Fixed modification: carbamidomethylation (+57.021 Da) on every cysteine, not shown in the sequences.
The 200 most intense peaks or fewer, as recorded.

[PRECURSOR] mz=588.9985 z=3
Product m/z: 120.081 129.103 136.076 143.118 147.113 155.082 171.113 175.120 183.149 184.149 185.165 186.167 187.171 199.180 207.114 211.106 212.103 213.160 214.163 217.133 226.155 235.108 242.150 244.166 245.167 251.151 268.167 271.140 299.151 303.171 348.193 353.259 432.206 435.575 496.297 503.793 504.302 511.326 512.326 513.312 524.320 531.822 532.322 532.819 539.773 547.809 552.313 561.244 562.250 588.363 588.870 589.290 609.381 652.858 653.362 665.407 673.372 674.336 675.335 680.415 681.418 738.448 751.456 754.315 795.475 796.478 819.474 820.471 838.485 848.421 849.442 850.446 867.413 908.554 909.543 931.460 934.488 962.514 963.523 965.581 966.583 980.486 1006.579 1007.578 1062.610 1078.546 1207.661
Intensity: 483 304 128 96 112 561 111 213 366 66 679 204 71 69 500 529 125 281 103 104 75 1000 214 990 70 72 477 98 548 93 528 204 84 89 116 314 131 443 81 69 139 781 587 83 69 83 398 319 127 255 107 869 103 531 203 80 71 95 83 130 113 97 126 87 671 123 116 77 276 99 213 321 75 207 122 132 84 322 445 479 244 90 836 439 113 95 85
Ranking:
1. SFILPGGSPASAALHLAR (near certain, 99%)
Molecular formula: C80H129N23O22
Theoretical neutral mass: 1763.9683 Da
Error: +3.1 ppm
Explained intensity: 28%
Backbone bonds with an ion: 12 of 17
Neutral mass: 1763.974 Da
Residues the ladder does not order: S1-F2, G6-S8, H15-A17
Annotated peaks:
- F immonium, 120.081
- y1, 175.120
- a2, 207.114
- internal-PGG, 212.103
- b2, 235.108
- b3, 348.193
- y4, 496.297
- y10++, 503.793
- y5, 609.381
- y14++, 652.858
- y14++ 13C, 653.362
- y6, 680.415
- y6 13C, 681.418
- y7, 751.456
- y8, 838.485
- y9, 909.543
- y10, 1006.579
- y10 13C, 1007.578
- y13, 1207.661
Likely co-fragmented peptide: LPGLGGGLPGLPK (2+, m/z 588.36): y1 147.113, y2 244.166, b3 268.167, y5 511.326, b7 552.313, y8 738.448, y9 795.475, b10 819.474, y10 908.554, y11 965.581

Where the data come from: This one is from Brucella abortus. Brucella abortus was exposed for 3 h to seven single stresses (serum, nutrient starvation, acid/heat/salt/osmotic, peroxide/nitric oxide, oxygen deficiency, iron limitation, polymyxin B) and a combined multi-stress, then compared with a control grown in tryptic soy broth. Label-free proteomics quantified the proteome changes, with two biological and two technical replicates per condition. For digestion, trypsin was used. Acquired on Q Exactive.